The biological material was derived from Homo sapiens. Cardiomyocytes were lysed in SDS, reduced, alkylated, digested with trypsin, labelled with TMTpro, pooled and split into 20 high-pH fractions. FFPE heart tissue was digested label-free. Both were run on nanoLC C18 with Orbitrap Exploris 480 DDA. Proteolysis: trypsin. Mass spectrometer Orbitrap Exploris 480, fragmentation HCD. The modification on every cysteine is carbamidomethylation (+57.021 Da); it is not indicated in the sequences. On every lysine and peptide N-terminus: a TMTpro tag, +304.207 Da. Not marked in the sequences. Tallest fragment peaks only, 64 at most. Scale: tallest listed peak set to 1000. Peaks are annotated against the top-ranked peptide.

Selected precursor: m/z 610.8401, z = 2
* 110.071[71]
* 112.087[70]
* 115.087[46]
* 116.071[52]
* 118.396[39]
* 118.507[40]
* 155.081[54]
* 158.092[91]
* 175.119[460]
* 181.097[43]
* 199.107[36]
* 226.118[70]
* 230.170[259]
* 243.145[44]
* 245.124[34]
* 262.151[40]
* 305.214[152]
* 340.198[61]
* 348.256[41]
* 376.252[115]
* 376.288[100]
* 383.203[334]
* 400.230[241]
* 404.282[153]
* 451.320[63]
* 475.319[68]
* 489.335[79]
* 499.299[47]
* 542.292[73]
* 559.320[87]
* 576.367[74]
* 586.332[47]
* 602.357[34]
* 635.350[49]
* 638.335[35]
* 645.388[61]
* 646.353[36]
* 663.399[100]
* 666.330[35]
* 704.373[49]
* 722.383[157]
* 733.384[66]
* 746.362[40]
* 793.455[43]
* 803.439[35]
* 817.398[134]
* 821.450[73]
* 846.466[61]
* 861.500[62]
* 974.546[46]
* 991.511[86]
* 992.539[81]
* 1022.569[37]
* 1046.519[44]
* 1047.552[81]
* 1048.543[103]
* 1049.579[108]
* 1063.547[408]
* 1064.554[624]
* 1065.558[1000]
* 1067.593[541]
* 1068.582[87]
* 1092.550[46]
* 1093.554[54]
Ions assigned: y(1)+ +R at 175.119; y(4)+ +PGA at 400.230; y(5)+ +V at 499.299; y(6)+ +S at 586.332; y(7)+ +C at 746.362; y(8)+ +A at 817.398; b(1)+ +V at 404.282; b(2)+ +A at 475.319; b(3)+ +C at 635.350; b(4)+ +S at 722.383; b(5)+ +V at 821.450; y(1)-NH3+ at 158.092; y(4)-NH3+ at 383.203; b(4)-H2O+ at 704.373; b(5)-H2O+ at 803.439; a(1)+ at 376.288; a(5)+ at 793.455; PGA internal at 226.118; immonium R-NH3 at 112.087; cleaved tag at 305.214
Candidates:
- VACSVPGAR, almost certain
Modified residues: only the fixed ones
Elemental formula: C45[13C]7H90N14[15N]2O15S
Mass error: -0.9 ppm
Matched intensity: 32%
Backbone bonds with an ion: 6 of 8
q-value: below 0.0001
Source protein: RNA-binding protein 20 (RBM20, Q5T481)
Taxon: Homo sapiens
Residues whose order the peaks leave open: P6-A8